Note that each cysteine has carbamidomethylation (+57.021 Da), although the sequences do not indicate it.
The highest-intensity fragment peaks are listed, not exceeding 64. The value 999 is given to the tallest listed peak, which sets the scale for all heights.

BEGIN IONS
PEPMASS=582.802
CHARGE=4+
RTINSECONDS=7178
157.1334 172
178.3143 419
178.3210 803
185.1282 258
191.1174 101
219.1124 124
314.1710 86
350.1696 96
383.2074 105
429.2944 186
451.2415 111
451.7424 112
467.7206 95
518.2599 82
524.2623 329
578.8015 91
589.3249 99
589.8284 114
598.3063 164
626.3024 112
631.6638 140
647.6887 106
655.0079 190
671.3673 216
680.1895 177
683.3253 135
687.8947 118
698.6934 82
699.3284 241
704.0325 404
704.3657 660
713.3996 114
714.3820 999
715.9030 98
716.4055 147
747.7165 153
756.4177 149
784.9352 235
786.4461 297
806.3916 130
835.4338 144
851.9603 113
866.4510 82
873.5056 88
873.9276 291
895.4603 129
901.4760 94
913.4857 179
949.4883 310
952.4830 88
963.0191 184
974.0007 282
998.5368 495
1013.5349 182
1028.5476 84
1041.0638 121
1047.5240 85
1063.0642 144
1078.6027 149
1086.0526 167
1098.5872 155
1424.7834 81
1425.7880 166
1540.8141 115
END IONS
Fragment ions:
598.3063: y16^3
655.0079: y18^3
704.0325: y19^3
626.3024: z11^2
683.3253: z12^2
974.0007: z18^2
698.6934: z19^3
747.7165: z20^3
219.1124: b2
383.2074: c3
1078.6027: c10
1028.5476: c19^2
1086.0526: c20^2
191.1174: a2
704.3657: y19^3 isotope
Best candidate: AFFAVIQGLNADGHLLAYHDR (prob. 45%) or AFFAVIQGLNADGHILAYHDR (prob. 45%)

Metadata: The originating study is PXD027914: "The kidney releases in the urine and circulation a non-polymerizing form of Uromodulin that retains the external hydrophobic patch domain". Cleavage enzyme: trypsin. Note that fragmentation was by EThcD.